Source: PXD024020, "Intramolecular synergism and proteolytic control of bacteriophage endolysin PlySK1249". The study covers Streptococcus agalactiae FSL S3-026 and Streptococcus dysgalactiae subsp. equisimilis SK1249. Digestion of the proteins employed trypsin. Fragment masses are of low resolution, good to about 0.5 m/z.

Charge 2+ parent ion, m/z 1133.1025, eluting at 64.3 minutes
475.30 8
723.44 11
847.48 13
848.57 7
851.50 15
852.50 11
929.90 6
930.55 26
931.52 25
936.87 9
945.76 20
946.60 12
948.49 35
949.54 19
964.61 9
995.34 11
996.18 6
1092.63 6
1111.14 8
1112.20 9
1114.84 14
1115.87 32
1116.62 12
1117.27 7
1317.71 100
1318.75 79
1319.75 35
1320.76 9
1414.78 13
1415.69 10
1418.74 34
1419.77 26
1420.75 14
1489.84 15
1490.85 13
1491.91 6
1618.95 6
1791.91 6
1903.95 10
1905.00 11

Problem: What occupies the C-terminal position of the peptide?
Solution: Lysine, K.

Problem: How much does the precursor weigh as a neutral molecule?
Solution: (m/z − 1.00728) × 2 = 2264.190 Da.

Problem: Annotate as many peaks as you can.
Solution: 475.30 y4 | 723.44 y6 | 851.50 y7 | 964.61 y8 | 1092.63 y9 | 1317.71 y11 | 1418.74 y12 | 1489.84 y13 | 945.76 y17(2+) | 995.34 y18(2+) | 847.48 b8 | 948.49 b9 | 1414.78 b13 | 1903.95 b17 | 930.55 b9-H2O | 848.57 b8 13C | 949.54 b9 13C | 1318.75 y11 13C | 1415.69 b13 13C | 1419.77 y12 13C | 1490.85 y13 13C | 1905.00 b17 13C

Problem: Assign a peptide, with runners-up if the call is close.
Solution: YLVQGSQATPQQIQTFLSQK (0.99)

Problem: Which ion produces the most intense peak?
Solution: The ion at m/z 1317.71 is y11, corresponding to the last 11 residues (PQQIQTFLSQK), charge 1+.